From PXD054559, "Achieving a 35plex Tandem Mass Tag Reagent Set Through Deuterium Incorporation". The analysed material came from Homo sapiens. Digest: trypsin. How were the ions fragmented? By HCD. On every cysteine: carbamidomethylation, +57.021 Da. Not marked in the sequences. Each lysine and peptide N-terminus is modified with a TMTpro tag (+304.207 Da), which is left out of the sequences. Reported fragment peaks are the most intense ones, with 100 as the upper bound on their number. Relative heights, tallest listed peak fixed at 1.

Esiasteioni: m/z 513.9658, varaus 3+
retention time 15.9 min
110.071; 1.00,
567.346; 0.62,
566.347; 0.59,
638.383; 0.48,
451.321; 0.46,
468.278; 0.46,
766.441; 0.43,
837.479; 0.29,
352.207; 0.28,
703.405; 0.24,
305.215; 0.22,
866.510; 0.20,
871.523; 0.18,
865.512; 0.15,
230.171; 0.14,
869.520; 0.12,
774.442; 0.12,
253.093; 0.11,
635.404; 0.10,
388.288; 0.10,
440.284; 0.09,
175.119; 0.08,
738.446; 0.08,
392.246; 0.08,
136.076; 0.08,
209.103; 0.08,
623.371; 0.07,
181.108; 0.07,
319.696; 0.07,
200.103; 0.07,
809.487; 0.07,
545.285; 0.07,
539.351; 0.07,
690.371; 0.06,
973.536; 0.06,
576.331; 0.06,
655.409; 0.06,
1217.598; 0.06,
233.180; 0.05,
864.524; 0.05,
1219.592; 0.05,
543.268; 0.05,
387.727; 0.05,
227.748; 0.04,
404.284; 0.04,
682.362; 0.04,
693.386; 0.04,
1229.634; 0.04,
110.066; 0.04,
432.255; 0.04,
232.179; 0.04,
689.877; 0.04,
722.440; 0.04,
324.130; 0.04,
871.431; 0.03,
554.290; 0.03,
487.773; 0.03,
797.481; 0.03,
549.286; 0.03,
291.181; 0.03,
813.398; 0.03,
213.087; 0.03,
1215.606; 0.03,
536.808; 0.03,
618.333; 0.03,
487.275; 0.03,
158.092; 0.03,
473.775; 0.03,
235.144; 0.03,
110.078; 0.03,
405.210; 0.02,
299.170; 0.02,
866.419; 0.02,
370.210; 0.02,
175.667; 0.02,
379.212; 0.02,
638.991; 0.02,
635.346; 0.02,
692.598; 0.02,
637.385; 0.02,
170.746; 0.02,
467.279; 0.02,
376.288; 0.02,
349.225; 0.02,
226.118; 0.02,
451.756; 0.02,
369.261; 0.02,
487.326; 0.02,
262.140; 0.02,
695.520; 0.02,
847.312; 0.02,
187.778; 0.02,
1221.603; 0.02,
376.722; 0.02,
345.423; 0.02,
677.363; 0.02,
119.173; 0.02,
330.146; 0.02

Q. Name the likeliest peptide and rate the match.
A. YVAQAHDK
Conf.: secure
Also possible: none in contention

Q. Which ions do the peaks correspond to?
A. {"110.071": "Imm-H", "136.076": "Imm-Y", "181.108": "internal AH-CO", "200.103": "internal AQ", "209.103": "internal AH", "253.093": "internal HD", "299.170": "internal VAQ", "305.215": "whole tag", "324.130": "internal AHD", "352.207": "y3^2", "370.210": "internal VAQA", "379.212": "y4-NH3^2", "387.727": "y4^2", "440.284": "a1", "451.321": "y1", "451.756": "y5^2", "468.278": "b1", "487.275": "y6^2", "487.773": "b6^2", "536.808": "y7^2", "539.351": "a2", "545.285": "b7^2", "566.347": "y2", "567.346": "b2", "638.383": "b3", "703.405": "y3", "738.446": "a4", "766.441": "b4", "774.442": "y4", "809.487": "a5", "837.479": "b5", "973.536": "y6"}

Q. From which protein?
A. Heat shock protein 75 kDa, mitochondrial (TRAP1, Q12931), residues 317 to 324.

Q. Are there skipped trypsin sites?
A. None present.

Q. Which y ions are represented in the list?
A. y1, y2, y3, y4, y5, y6 and y7.

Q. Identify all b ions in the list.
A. b1, b2, b3, b4, b5, b6 and b7.